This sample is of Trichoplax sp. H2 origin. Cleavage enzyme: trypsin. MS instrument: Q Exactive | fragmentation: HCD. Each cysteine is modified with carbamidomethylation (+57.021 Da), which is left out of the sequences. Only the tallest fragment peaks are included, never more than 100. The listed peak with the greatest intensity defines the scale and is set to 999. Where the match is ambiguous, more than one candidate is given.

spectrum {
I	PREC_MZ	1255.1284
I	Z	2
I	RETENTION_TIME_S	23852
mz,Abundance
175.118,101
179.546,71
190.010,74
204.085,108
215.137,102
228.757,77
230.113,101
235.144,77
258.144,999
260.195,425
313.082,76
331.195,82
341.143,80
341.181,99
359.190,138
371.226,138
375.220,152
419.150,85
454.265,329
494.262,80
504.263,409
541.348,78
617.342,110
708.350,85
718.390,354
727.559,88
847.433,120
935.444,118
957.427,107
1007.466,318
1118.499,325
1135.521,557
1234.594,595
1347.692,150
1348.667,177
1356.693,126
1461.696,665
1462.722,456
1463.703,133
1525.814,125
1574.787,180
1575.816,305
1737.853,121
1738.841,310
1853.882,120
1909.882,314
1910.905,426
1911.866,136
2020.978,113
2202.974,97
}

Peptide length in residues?
A total of 22 residues.

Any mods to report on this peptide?
No modification to report.

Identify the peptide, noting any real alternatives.
SGILTQGDYLNLVQCETLEDLK, 0.99

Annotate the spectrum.
215.137 internal LT; 230.113 internal TQ; 258.144 b3; 260.195 y2; 371.226 b4; 375.220 y3; 454.265 b5-18; 504.263 y4; 617.342 y5; 718.390 y6; 847.433 y7; 935.444 b9; 1007.466 y8; 1118.499 y9-17; 1135.521 y9; 1234.594 y10; 1347.692 y11; 1356.693 b13-18; 1461.696 y12; 1574.787 y13; 1737.853 y14; 1909.882 y16; 2020.978 y17-17

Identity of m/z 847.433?
m/z 847.433 corresponds to y7, i.e. the last 7 residues (ETLEDLK), charge 1+.

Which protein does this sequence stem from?
V-type proton ATPase subunit (TRIADDRAFT_37067, B3RJ29, Trichoplax adhaerens), residues 24 to 45.

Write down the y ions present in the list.
y2, y3, y4, y5, y6, y7, y8, y9, y10, y11, y12, y13, y14 and y16.